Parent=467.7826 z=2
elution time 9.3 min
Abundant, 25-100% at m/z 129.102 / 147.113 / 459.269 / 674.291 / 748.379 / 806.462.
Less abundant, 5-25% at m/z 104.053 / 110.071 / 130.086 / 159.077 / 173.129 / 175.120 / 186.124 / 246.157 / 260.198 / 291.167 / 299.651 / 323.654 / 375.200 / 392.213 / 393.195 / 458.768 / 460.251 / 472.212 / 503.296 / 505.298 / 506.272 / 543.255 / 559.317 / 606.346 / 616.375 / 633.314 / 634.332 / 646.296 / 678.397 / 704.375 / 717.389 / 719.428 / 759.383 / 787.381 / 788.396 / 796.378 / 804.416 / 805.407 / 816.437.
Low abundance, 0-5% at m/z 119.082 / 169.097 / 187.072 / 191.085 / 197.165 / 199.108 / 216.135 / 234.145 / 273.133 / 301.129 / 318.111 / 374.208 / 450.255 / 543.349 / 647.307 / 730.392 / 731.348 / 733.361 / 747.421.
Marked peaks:
| m/z | ion |
|---|---|
| 147.113 | y1 +K |
| 234.145 | y2 +S |
| 291.167 | y3 +G |
| 392.213 | y4 +T |
| 505.298 | y5 +I |
| 606.346 | y6 +T |
| 719.428 | y7 +I |
| 806.462 | y8 +S |
| 216.135 | b2 +KS |
| 543.349 | b5 +ITI |
| 129.102 | y1-18 |
| 130.086 | y1-17 |
| 374.208 | y4-18 |
| 199.108 | b2-17 |
| 459.269 | precursor-17^2 |
Proposed peptide: KSITITGSK, probability 0.99
Mods: none
Calculated mass: 933.5495 Da
Precursor mass error: +1.2 ppm
Backbone bonds with an ion: 8 of 8
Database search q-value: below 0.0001
Protein: Large ribosomal subunit protein bL25 (rplY, F0RBH4)
Residues: 2-10
Organism: Cellulophaga lytica
Looks chimeric with: DAMLKEAR [z=2] - y1 175.120, b2 187.072, y2 246.157, b3 318.111, y3 375.200, y4 503.296, y5 616.375, y6 747.421

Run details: Species listed for the study: Cellulophaga lytica and Pseudosulfitobacter pseudonitzschiae. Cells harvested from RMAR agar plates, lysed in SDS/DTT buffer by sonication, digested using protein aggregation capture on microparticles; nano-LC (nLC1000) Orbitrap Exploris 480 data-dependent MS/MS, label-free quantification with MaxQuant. Recorded for this sample: material: cells from agar colonies; medium: RMAR agar (1.2% agar). The digesting enzyme was trypsin. Measured on Orbitrap Exploris 480 (HCD).